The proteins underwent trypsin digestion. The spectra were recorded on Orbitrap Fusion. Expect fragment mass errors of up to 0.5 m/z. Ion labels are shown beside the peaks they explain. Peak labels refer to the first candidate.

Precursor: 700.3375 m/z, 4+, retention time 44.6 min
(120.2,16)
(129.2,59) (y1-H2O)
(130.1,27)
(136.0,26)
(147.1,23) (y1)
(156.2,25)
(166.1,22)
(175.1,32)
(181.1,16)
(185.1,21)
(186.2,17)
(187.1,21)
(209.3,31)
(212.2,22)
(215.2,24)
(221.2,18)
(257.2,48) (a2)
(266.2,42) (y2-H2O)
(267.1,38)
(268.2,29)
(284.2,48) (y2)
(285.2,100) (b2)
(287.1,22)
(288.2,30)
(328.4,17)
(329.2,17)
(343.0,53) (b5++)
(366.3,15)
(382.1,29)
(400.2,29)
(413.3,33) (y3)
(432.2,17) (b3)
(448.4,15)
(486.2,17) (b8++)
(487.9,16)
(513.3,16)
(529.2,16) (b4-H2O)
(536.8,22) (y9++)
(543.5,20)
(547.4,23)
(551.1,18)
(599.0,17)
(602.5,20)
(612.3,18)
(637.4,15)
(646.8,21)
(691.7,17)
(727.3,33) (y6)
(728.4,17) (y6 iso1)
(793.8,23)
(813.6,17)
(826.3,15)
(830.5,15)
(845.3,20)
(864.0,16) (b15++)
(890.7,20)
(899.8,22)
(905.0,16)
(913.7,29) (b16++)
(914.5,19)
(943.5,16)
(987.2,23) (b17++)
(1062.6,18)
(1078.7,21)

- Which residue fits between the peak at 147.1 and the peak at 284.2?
  The step is 137.1; histidine (H) has residue mass 137.1 and matches it.

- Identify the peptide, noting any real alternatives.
  FHFDHETGEIGERNGVFVTNVEHK
Assignment confidence: 99%
Also possible: none in contention

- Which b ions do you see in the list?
  b2, b3, b5, b8, b15, b16 and b17.

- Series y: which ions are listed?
  y1, y2, y3, y6 and y9.

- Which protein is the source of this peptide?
  Broad-specificity linear acyl-CoA dehydrogenase FadE5 (fadE5, Q3L887), residues 235 to 258.

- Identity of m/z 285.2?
  m/z 285.2 is labelled b2, which refers to the first 2 residues (FH), charge 1+.